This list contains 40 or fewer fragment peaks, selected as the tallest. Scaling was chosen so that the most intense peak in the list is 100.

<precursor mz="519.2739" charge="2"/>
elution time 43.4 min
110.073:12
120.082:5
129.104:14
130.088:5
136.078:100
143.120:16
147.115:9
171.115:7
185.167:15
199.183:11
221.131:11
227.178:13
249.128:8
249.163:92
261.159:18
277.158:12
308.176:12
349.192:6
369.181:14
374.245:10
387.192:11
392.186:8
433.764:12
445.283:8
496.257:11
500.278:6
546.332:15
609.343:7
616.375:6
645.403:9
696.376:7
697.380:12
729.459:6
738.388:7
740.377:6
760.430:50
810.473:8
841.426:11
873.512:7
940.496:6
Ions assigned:
496.257,y4
609.343,y5
738.388,y6
171.115,b2
143.120,a2
136.078,Y immonium
Suggested sequence: GLQ[Deamidated]EIASYR
Match confidence: 0.60
Neutral mass: 1036.533 Da

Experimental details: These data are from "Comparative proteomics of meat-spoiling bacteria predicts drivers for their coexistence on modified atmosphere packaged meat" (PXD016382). Experimental condition: material: bacterial cells; medium: meat simulation medium; time: exponential growth phase. The peptides come from proteins digested with trypsin. Precursors were fragmented using HCD; instrument: Q Exactive HF-X.